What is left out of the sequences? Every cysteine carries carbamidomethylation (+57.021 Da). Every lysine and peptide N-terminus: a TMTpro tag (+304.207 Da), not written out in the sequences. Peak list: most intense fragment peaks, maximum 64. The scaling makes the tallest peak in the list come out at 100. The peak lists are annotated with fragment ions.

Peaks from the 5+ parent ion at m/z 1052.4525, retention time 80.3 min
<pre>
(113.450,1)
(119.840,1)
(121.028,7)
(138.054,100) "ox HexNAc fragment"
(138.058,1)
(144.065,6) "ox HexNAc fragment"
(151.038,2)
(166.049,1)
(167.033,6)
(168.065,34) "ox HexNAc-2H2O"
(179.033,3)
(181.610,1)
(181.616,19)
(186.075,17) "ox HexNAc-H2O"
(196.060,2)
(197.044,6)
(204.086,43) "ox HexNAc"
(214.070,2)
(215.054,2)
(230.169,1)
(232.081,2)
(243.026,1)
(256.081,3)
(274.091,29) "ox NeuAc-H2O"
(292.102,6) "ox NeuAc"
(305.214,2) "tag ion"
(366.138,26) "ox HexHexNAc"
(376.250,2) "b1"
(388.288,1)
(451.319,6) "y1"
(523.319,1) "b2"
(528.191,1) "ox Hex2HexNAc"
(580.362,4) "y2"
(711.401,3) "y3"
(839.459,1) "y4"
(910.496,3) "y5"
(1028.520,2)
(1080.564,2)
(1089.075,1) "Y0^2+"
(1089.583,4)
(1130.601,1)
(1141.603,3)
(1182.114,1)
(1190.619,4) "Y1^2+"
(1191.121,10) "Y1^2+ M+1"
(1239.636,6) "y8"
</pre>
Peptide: AFNSTLPTMAQMEK with an N-glycan of about 3081 Da, composition not settled
Estimated confidence: strong
Alternatives: nothing close

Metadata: The sample derives from Homo sapiens. Sample details: strain: RPE1; material: cells; tmt mix: wild type and Cdh1 mutant, barasertib and untreated. The sample was digested using trypsin. Precursors were fragmented using HCD; instrument: Orbitrap Eclipse.